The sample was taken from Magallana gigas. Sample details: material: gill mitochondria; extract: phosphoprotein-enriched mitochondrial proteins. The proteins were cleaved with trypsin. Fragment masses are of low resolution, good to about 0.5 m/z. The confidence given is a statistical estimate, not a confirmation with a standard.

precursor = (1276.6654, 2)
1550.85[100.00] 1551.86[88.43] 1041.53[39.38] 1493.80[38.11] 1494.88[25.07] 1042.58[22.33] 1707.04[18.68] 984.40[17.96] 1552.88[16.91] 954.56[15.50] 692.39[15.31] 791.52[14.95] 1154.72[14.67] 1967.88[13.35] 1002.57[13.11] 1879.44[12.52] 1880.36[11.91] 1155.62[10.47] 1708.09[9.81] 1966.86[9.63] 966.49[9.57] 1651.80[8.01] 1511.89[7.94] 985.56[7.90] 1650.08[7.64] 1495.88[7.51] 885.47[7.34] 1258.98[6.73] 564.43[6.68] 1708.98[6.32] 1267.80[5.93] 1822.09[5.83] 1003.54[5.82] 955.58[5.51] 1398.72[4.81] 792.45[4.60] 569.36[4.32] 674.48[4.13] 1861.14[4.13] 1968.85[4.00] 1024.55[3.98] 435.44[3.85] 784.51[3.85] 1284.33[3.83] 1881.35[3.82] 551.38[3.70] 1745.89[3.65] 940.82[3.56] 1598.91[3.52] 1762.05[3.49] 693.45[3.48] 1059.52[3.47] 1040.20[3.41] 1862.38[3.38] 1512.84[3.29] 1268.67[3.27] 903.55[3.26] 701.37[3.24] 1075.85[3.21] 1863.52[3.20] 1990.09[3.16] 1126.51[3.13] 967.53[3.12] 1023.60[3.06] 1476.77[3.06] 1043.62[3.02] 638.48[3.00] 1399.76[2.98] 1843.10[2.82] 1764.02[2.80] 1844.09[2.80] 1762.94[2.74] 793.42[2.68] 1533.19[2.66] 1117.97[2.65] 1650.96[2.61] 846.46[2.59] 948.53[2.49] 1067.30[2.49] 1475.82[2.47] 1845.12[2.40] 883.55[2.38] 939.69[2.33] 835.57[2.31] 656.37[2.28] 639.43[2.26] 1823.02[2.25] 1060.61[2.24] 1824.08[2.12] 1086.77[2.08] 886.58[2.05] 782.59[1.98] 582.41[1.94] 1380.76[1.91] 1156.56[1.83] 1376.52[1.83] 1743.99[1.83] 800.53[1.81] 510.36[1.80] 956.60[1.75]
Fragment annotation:
y3+ +IFR: 435.44
y4+ +E: 564.43
y5+ +Q: 692.39
y6+ +V: 791.52
y7+ +Y: 954.56
y8+ +S: 1041.53
y9+ +L: 1154.72
y12+ +PEL: 1493.80
y13+ +G: 1550.85
y14+ +V: 1650.08
y15+ +G: 1707.04
y16+ +D: 1822.09
y19++ +LSG: 1040.20
b7+: 674.48
b9+ +GD: 846.46
b10+ +G: 903.55
b11+ +V: 1002.57
b12+ +G: 1059.52
b15+ +PEL: 1398.72
b16+ +L: 1511.89
b17+ +S: 1598.91
b18+ +Y: 1762.05
y8-H2O+: 1023.60
y8-NH3+: 1024.55
y12-H2O+: 1475.82
y12-NH3+: 1476.77
b6-H2O+: 569.36
b7-H2O+: 656.37
b10-H2O+: 885.47
b15-H2O+: 1380.76
b18-H2O+: 1743.99
b19-H2O+: 1843.10
y5+ 13C: 693.45
y6+ 13C: 792.45
b10-H2O+ 13C: 886.58
y7+ 13C: 955.58
b11+ 13C: 1003.54
y8+ 13C: 1042.58
b12+ 13C: 1060.61
y9+ 13C: 1155.62
b15+ 13C: 1399.76
y12+ 13C: 1494.88
b16+ 13C: 1512.84
y13+ 13C: 1551.86
y14+ 13C: 1650.96
y15+ 13C: 1708.09
b18+ 13C: 1762.94
y16+ 13C: 1823.02
b19-H2O+ 13C: 1844.09
Interpretation: TTVTALSGDGVGPELLSYVQEIFR 99%
PTMs: none
Matched intensity: 70%
Cleavages seen: 14 of 23
Observed mass: 2551.316 Da
Stretches of unproven order: T1-A5, L6-S7, P13-L15, I22-R24